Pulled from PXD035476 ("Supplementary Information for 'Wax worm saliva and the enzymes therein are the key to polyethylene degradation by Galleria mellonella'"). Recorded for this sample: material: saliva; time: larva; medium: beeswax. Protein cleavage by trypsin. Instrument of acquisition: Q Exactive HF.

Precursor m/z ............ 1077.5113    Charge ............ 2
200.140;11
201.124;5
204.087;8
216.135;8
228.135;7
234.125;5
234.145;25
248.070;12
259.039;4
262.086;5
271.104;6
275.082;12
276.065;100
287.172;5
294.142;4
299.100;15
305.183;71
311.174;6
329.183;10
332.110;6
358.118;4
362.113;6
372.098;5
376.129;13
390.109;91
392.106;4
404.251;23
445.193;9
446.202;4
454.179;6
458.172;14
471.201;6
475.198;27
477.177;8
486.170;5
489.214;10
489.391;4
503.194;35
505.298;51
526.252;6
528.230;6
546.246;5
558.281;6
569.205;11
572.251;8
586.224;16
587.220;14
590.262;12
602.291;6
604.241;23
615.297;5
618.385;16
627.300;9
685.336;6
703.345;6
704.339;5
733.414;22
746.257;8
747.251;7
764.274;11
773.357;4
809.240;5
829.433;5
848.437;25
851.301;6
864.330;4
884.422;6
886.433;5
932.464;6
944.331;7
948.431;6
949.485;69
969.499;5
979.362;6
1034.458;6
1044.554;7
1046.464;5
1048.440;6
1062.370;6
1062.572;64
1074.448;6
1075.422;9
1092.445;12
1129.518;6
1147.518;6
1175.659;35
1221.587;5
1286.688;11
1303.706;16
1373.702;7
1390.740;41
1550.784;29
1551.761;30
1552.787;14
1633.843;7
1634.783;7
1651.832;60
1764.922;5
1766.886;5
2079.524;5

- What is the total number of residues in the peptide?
  19 residues.

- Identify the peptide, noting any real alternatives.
  DC[Carbamidomethyl]NITC[Carbamidomethyl]SQLLTDDITVASK - 0.99

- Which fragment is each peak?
  internal NI-CO = 200.14, internal TV = 201.12, y2-H2O+ = 216.14, internal NI = 228.14, y2+ = 234.15, a2+ = 248.07, internal TC[Carbamidomethyl] = 262.09, internal C[Carbamidomethyl]N = 275.08, b2+ = 276.07, y3-H2O+ = 287.17, y3+ = 305.18, internal NIT-H2O = 311.17, internal NIT = 329.18, internal TDD = 332.11, internal C[Carbamidomethyl]SQ-H2O = 358.12, a3+ = 362.11, b3-H2O+ = 372.10, internal C[Carbamidomethyl]SQ = 376.13, b3+ = 390.11, y4+ = 404.25, internal LTDD = 445.19, a4+ = 475.20, internal TC[Carbamidomethyl]SQ = 477.18, b4-NH3+ = 486.17, internal C[Carbamidomethyl]NIT = 489.21, b4+ = 503.19, y5+ = 505.30, b5-H2O+ = 586.22, b5-NH3+ = 587.22, b5+ = 604.24, y6+ = 618.39, y7+ = 733.41, b6-H2O+ = 746.26, b6-NH3+ = 747.25, b6+ = 764.27, y8+ = 848.44, b7+ = 851.30, y9-NH3+ = 932.46, y9+ = 949.49, b8+ = 979.36, y10-H2O+ = 1044.55, y10+ = 1062.57, b9-H2O+ = 1074.45, b9-NH3+ = 1075.42, b9+ = 1092.45, y11+ = 1175.66, y12-NH3+ = 1286.69, y12+ = 1303.71, y13-NH3+ = 1373.70, y13+ = 1390.74, y14+ = 1550.78, y15-NH3+ = 1634.78, y15+ = 1651.83, y16+ = 1764.92

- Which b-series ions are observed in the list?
  b2, b3, b4, b5, b6, b7, b8 and b9.

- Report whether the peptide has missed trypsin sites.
  Zero missed sites.

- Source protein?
  Lysozyme (P82174), residues 71 to 89 (not unique: other genes encoding it, 1).